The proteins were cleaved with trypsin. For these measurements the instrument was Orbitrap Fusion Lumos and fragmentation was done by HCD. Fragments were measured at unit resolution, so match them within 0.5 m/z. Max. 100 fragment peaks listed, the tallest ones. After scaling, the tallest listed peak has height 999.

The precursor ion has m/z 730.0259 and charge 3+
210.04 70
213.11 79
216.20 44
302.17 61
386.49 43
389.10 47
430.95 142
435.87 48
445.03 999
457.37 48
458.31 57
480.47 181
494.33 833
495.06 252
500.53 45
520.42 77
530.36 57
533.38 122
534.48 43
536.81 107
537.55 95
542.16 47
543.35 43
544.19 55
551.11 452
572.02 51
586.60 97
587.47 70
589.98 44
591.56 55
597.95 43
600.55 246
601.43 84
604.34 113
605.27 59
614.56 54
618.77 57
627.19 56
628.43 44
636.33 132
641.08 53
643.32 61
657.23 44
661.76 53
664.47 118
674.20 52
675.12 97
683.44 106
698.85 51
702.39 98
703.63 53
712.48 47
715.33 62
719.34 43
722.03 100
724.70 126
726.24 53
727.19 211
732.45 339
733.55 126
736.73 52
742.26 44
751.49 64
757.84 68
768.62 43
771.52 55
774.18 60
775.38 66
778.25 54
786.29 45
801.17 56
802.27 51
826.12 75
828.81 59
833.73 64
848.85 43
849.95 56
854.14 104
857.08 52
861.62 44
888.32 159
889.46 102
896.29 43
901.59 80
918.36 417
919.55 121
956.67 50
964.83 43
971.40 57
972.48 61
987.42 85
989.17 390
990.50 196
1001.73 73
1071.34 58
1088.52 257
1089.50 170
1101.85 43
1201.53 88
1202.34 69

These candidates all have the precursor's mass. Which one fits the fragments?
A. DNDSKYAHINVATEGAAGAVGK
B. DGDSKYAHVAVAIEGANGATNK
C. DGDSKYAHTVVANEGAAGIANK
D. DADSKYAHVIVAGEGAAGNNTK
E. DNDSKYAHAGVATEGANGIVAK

Option: D; peptide: DADSKYAHVIVAGEGAAGNNTK.

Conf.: 99%
Annotation: {"302.17": "b3", "389.10": "b4", "445.03": "b8++", "494.33": "b9++", "495.06": "y11++", "533.38": "y5", "534.48": "y5 isotope", "551.11": "b10++", "600.55": "b11++", "604.34": "y6", "605.27": "y6 isotope", "664.47": "b13++", "675.12": "y7", "732.45": "y8", "733.55": "y8 isotope", "888.32": "b8", "889.46": "b8 isotope", "918.36": "y10", "919.55": "y10 isotope", "987.42": "b9", "989.17": "y11", "1088.52": "y12", "1089.50": "y12 isotope", "1201.53": "y13", "1202.34": "y13 isotope"}